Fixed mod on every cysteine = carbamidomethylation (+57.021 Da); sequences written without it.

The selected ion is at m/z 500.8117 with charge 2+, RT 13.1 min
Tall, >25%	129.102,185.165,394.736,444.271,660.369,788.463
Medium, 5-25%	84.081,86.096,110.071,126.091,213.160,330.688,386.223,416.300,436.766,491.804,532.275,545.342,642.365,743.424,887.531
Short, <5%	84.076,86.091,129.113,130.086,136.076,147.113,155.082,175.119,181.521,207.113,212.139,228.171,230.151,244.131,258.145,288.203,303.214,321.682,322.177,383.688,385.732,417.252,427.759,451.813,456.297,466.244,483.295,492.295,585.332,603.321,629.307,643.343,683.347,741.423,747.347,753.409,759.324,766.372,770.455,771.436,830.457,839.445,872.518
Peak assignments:
- 84.08: K-NH3 immonium
- 86.10: L/I immonium
- 129.10: y1-H2O
- 129.11: R immonium
- 130.09: y1-NH3
- 147.11: y1
- 185.17: a2
- 213.16: b2
- 228.17: internal-VK
- 244.13: internal-KD
- 303.21: y2
- 321.68: y5-H2O++
- 322.18: y5-NH3++
- 330.69: y5++
- 385.73: y6-H2O++
- 386.22: y6-NH3++
- 394.74: y6++
- 416.30: y3
- 427.76: b7++
- 444.27: y7++
- 491.80: parent-H2O++
- 492.30: parent-NH3++
- 545.34: y4
- 642.37: y5-H2O
- 643.34: y5-NH3
- 660.37: y5
- 770.46: y6-H2O
- 771.44: y6-NH3
- 788.46: y6
- 887.53: y7
Best candidate: LVKDELRK
Estimated confidence: near certain, 99%
Mods: none
Chemical formula: C44H81N13O13
Theoretical neutral mass: 999.6077 Da
Share of listed intensity explained: 84%
Cleavages seen: 7 of 7
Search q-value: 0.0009
Source protein: Transcription factor E(Y)2 (TGME49_212860, S8GRG7)
Protein positions: 263-270
Neutral mass: 999.609 Da

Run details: The sample was obtained from Toxoplasma gondii ME49. Experimental condition: strain: ME49; extract: in-gel tryptic digest. The protein sample was treated with trypsin for digestion. Note that the instrument was Orbitrap Eclipse.